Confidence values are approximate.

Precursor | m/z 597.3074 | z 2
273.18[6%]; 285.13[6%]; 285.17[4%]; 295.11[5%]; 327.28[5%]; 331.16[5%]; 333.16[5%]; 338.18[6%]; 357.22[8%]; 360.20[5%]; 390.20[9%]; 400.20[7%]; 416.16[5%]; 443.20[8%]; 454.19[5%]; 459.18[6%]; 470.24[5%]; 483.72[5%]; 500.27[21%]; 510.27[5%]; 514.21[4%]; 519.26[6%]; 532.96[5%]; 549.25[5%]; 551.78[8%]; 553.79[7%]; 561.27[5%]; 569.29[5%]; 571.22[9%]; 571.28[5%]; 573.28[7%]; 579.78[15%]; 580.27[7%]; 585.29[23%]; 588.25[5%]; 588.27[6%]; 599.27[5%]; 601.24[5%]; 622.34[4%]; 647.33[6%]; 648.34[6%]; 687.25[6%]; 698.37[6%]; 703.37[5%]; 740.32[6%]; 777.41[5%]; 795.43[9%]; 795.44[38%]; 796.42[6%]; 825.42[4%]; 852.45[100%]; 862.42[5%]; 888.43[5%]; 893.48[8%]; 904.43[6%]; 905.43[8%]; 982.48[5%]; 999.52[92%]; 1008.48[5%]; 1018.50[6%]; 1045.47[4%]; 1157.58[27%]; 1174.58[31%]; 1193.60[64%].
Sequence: GHFGPIHC(pam)VR (99%)
Formula: C53H80N18O12S
Precursor mass error: +6.6 ppm
Taxon: Homo sapiens
Observed mass: 1192.600 Da
Residues whose order the peaks leave open: G1-H2, H7-R10
Assignments: 500.27 [y8 2+]; 585.29 [y4]; 698.37 [y5]; 795.43 [y6]; 852.45 [y7]; 982.48 [y8-NH3]; 999.52 [y8]; 1193.60 [p]

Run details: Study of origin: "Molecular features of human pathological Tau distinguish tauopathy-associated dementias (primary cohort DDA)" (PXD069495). Sample origin: Homo sapiens. Sample conditions: material: cerebral cortex; clinical group: chronic traumatic encephalopathy; extract: sarkosyl-insoluble fraction. Proteins were cut into peptides with trypsin. Run on timsTOF Pro.